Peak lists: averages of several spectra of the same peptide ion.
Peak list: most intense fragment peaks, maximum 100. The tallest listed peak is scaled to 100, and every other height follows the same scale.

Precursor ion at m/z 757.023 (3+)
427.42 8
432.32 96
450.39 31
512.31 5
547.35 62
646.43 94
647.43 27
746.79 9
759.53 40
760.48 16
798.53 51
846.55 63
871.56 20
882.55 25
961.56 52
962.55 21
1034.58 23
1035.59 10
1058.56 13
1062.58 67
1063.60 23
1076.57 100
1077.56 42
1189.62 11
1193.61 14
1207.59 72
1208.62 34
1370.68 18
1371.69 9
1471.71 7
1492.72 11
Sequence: RPVDTTQTYMDDSLVDWAR (confidence 99%)
Modified residues: none | Intensity explained: 98% | Bonds covered: 10 of 18
Peaks accounted for: y3 432.32 | y4 547.35 | y5 646.43 | y6 759.53 | y7 846.55 | y8 961.56 | y9 1076.57 | y10 1207.59 | y11 1370.68 | y12 1471.71 | b7 798.53 | b9 1062.58 | b10 1193.61 | y9-H2O 1058.56 | y10-H2O 1189.62 | b8-NH3 882.55 | b13-H2O 1492.72 | b13-H2O++ 746.79 | a8 871.56 | a9 1034.58 | b8++ or b4-H2O 450.39 | y5 M+1 647.43 | y6 M+1 760.48 | y8 M+1 962.55 | b9 M+1 1063.60 | y9 M+1 1077.56 | y10 M+1 1208.62 | y11 M+1 1371.69

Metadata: In terms of species, the sample is from Zea mays. Fragmentation = HCD. Low-resolution MS/MS; allow 0.5 m/z on fragment masses.